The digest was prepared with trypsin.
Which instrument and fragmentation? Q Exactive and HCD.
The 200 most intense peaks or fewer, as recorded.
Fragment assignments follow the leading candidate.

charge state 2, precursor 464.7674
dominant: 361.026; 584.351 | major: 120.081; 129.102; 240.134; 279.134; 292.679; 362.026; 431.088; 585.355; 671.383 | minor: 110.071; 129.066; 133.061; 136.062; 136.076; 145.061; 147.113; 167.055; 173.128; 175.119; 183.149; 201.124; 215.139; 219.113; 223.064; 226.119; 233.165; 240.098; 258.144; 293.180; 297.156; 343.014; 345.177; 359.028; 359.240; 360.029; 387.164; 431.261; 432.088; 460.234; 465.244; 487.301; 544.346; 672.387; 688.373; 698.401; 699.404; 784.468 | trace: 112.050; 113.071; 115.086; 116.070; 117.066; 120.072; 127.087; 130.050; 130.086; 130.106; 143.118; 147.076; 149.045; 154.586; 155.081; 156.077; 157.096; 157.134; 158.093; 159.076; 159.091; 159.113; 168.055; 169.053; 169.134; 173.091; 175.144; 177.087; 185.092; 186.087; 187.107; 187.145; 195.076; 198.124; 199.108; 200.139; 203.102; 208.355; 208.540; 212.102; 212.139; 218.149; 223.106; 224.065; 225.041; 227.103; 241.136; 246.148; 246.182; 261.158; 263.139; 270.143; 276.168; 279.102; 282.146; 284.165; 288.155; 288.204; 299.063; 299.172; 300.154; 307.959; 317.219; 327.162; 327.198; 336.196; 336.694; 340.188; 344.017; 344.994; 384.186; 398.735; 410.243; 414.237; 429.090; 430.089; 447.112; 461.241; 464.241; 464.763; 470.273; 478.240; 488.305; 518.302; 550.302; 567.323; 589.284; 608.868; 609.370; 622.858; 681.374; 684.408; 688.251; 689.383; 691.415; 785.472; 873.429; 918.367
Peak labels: 117.066 is a2+, 145.061 is b2+, 158.093 is y1-NH3+, 175.119 is y1+, 240.134 is b3-H2O+, 241.136 is b3-H2O+ isotope, 258.144 is b3+, 270.143 is SLS-H2O internal, 284.165 is y5-NH3++, 288.155 is SLS internal, 288.204 is y2+, 292.679 is y5++, 293.180 is y5++ isotope, 297.156 is PQA internal, 336.196 is y6++, 345.177 is b4+, 359.240 is y3+, 384.186 is SPQA internal, 410.243 is PQAI internal, 464.763 is precursor++, 470.273 is y4-NH3+, 487.301 is y4+, 488.305 is y4+ isotope, 567.323 is y5-NH3+, 584.351 is y5+, 585.355 is y5+ isotope, 671.383 is y6+, 672.387 is y6+ isotope, 784.468 is y7+, 785.472 is y7+ isotope
Possible sequences: {"GSLSPQAIR": "99%"}
PTMs: none
Chemical formula: C39H69N13O13
Intensity explained: 32%
Backbone bonds with an ion: 7 of 8
Order not fixed by the main ion series: G1-S2